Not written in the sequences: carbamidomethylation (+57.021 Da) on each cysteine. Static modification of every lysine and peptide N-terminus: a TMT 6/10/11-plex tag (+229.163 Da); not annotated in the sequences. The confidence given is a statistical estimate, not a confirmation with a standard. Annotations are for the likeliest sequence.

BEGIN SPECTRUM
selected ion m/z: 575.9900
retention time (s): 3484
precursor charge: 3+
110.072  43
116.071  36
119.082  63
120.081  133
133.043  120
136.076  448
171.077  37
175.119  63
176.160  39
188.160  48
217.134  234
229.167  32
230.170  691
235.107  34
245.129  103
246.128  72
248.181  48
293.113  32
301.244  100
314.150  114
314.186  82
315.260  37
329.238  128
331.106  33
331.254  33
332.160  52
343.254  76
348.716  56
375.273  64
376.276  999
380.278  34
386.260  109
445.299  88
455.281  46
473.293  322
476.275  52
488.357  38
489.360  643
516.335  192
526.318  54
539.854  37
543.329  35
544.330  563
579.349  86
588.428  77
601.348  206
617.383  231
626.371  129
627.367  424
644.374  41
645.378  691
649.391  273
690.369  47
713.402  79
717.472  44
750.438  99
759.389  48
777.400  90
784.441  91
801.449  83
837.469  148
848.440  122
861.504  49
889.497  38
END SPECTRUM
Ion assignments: 376.276 [y1], 489.360 [y2], 649.391 [y3], 750.438 [y4], 837.469 [y5], 329.238 [b1], 386.260 [b2], 473.293 [b3], 544.330 [b4], 645.378 [b5], 889.497 [b7], 690.369 [y11-H2O²⁺], 455.281 [b3-H2O], 526.318 [b4-H2O], 627.367 [b5-H2O], 301.244 [a1], 445.299 [a3], 516.335 [a4], 617.383 [a5], 861.504 [a7], 217.134 [internal PF-CO], 235.107 [internal FS], 245.129 [internal PF], 314.150 [internal PFS-H2O], 332.160 [internal PFS], 120.081 [immonium F], 133.043 [immonium C(cam)], 230.170 [cleaved tag]
Proposed peptide: VGSATPFSTCLK - very likely, 90%
Mods: only the fixed ones; Chemical formula: C71[13C]8H130N16[15N]2O22S; Calculated monoisotopic mass: 1724.9537 Da; Precursor error: -3.2 ppm; Cleavages seen: 10 of 11; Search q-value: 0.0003; From protein: Alpha-sarcoglycan (Sgca, P82350); Measured neutral mass: 1724.948 Da; Order not shown by the fragments: P6-F7
Likely co-fragmented peptide: M[+15.9949]VVDSAYEVIK, charge 3, m/z 576.66; its peaks: 476.275 [b2], 588.428 [y3], 717.472 [y4], 777.400 [b5], 848.440 [b6]

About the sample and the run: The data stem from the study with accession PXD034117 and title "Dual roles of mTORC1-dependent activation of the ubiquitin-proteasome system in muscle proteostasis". The biological source of the sample is Mus musculus. Sample conditions: material: skeletal muscle. Cleaved with trypsin. The experiment used Q Exactive HF as its mass spectrometer.